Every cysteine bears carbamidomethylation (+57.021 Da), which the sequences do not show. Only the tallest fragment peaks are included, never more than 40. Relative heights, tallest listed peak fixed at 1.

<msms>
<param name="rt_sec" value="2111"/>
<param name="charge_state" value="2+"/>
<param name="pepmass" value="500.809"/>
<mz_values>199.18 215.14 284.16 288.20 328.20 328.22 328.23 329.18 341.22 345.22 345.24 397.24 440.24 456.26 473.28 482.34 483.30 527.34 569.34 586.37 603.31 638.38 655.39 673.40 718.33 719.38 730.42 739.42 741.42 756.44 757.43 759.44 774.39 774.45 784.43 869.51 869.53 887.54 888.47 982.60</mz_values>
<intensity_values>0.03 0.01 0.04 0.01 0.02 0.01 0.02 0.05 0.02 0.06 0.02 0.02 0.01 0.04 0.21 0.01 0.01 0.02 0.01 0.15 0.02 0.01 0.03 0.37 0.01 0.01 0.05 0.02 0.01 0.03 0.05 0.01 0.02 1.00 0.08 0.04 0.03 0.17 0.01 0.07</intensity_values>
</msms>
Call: LLTSLQGLR
Match confidence: 0.99
Also possible: none in contention
Formula: C44H81N13O13; Monoisotopic mass: 999.6077 Da; Share of listed intensity explained: 80%; Bonds covered: 7 of 8; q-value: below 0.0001; Protein match: UvrABC system protein A (uvrA, A0A0H3CB72); Residues: 537-545; Observed mass: 999.603 Da
Fragment ions: y7+ (774.45); y6+ (673.40); y4+ (473.28); y8+ (887.54); y5+ (586.37); y3+ (345.22); y7-NH3+ (757.43); y8-H2O+ (869.51); y4-NH3+ (456.26); y7-H2O+ (756.44); y6-H2O+ (655.39); a2+ (199.18); b3+ (328.23); b4-H2O+ (397.24); y3-NH3+ (328.20); b6-H2O+ (638.38); y2+ (288.20); y5-NH3+ (569.34)

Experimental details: The sample comes from Caulobacter vibrioides NA1000. Recorded for this sample: strain: NA1000; material: whole cells. Digestion was done with trypsin. Acquisition was done on timsTOF Pro.